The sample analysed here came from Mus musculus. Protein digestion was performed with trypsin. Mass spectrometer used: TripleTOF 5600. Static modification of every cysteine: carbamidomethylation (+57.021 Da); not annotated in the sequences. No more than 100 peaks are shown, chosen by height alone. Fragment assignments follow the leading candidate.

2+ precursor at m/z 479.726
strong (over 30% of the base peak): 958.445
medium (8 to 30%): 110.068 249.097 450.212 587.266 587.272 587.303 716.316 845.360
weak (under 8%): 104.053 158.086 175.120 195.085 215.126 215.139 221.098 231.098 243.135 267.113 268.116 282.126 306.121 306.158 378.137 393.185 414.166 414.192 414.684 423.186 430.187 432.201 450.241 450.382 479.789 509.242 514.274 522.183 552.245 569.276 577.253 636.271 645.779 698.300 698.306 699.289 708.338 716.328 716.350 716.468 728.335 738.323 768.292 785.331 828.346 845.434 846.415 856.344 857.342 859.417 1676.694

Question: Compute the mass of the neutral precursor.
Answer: Take the m/z, subtract 1.00728, multiply what remains by 2, and you get 957.437 Da.

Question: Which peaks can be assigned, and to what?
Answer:
| m/z | ion |
|---|---|
| 175.120 | y1 |
| 306.158 | y2 |
| 393.185 | y3 |
| 450.212 | y4 |
| 587.272 | y5 |
| 716.316 | y6 |
| 845.360 | y7 |
| 423.186 | y7++ |
| 243.135 | b2 |
| 509.242 | b4 |
| 432.201 | y4-H2O |
| 698.306 | y6-H2O |
| 699.289 | y6-NH3 |
| 828.346 | y7-NH3 |
| 215.139 | a2 |
| 958.445 | p |
| 104.053 | M immonium |

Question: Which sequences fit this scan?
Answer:
1. IEEHGSMR (prob. 99%)

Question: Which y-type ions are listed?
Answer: y1, y2, y3, y4, y5, y6 and y7.

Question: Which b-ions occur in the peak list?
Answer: b2 and b4.